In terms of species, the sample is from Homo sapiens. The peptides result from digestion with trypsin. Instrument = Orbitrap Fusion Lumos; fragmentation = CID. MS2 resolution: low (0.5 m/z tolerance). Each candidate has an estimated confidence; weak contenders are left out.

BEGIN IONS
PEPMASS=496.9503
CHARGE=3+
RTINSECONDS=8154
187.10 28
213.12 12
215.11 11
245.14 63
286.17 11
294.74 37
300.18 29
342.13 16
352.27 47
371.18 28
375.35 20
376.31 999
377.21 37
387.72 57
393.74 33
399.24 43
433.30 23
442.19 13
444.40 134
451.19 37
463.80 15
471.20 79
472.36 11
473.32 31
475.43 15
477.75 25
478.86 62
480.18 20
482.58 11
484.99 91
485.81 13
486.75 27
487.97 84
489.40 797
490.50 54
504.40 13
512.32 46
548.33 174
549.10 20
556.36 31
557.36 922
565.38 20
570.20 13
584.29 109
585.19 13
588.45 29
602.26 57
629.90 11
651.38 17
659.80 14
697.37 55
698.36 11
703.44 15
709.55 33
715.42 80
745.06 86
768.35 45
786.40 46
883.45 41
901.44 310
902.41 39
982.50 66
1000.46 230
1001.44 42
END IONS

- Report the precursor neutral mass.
  (m/z − 1.00728) × 3 = 1487.829 Da.

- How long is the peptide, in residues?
  Number of residues: 11.

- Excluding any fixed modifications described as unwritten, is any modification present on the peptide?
  Yes. What should be reported: a TMT 6/10/11-plex tag on K11.

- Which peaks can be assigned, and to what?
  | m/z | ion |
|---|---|
| 376.31 | y1 |
| 489.40 | y2 |
| 588.45 | y3 |
| 294.74 | y3²⁺ |
| 352.27 | y4²⁺ |
| 387.72 | y5²⁺ |
| 444.40 | y6²⁺ |
| 602.26 | b5 |
| 715.42 | b6 |
| 786.40 | b7 |
| 393.74 | b7²⁺ |
| 901.44 | b8 |
| 451.19 | b8²⁺ |
| 1000.46 | b9 |
| 557.36 | b10²⁺ |
| 471.20 | b4-H2O |
| 584.29 | b5-H2O |
| 697.37 | b6-H2O |
| 768.35 | b7-H2O |
| 883.45 | b8-H2O |
| 982.50 | b9-H2O |
| 548.33 | b10-H2O²⁺ |
| 377.21 | y1 13C |
| 472.36 | b4-H2O 13C |
| 490.50 | y2 13C |
| 585.19 | b5-H2O 13C |
| 698.36 | b6-H2O 13C |
| 902.41 | b8 13C |
| 1001.44 | b9 13C |

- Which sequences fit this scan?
  * ETEEILADVLK[TMT6plex] (confidence 0.99)